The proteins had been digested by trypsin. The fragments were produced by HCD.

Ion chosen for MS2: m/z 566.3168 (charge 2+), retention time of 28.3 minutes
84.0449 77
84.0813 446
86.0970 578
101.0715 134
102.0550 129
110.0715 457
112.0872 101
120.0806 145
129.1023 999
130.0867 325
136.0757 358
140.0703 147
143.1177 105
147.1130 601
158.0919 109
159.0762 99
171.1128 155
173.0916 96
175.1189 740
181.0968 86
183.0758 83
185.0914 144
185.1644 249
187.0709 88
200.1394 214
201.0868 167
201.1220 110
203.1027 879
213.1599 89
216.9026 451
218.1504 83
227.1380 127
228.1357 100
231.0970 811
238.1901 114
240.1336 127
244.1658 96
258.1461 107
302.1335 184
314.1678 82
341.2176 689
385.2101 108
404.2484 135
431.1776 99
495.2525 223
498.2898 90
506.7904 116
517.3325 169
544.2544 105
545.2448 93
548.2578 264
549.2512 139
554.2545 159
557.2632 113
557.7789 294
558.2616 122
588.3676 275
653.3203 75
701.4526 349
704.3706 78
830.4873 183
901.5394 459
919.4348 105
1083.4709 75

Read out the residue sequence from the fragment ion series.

At charge 2+, a precursor m/z of 566.3168 gives a neutral mass of 1130.619 Da.

The y-ion series, read from the C-terminus, with a start of 19.018 (water plus a proton):
y1 147.1130: +128.0952 = K
y3 404.2484: +257.1354 = a gap, perhaps A + W, or E + K, or R + T
y4 517.3325: +113.0841 = L/I
y5 588.3676: +71.0351 = A
y6 701.4526: +113.0850 = L/I
y7 830.4873: +129.0347 = E
y8 901.5394: +71.0521 = A
Remaining mass between the last y ion and MH+: 230.09 = a gap, perhaps E + T

b ions, from the N-terminus, starting at a proton (1.007):
b2 231.0970: +230.0897 = a gap, perhaps E + T, or M + V
b3 302.1335: +71.0365 = A
b4 431.1776: +129.0441 = E
b5 544.2544: +113.0768 = L/I

Together the steps give [gap 230.0897]AELAL[gap 257.1354]K, with each open stretch written as its mass. Read L as L or I.

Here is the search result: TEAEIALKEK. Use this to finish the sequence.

230.0897 Da is TE, whose residues add up to 230.090.
257.1354 Da is KE, whose residues add up to 257.138.
Its calculated mass is 1130.618 Da, and the precursor gives 1130.619.

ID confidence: near certain
Peak assignments:
- 147.11: y1
- 404.25: y3
- 517.33: y4
- 588.37: y5
- 701.45: y6
- 830.49: y7
- 901.54: y8
- 231.10: b2
- 302.13: b3
- 431.18: b4
- 544.25: b5
- 129.10: y1-18
- 130.09: y1-17
- 258.15: y2-18
- 506.79: y9-18(2+)
- 203.10: a2
- 314.17: int(AEI)
- 84.04: Imm-E-18
- 84.08: Imm-K-17
- 86.10: Imm-L/I
- 102.06: Imm-E